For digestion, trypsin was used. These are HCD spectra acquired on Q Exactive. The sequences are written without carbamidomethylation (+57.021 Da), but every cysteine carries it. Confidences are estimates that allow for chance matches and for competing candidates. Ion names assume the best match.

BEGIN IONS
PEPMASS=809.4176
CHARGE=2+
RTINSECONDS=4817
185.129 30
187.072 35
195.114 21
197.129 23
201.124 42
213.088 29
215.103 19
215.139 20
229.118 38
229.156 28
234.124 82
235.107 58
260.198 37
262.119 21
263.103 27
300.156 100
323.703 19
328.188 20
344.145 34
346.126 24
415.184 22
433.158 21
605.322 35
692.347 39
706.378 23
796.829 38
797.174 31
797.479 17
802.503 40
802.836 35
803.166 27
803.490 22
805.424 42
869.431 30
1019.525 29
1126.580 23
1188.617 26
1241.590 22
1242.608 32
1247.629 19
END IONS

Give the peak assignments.
b2 (187.072), y2 (260.198), b3 (300.156), int. LDV (328.188), int. DLD (344.145), int. TED (346.126), int. DLAD (415.184), int. STED (433.158), y5 (605.322), y6 (692.347), y7 (805.424), y9 (1019.525), y11 (1247.629)

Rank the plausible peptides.
ADLADLDVLSTEDLK, 99%

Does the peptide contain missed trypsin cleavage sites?
There are none.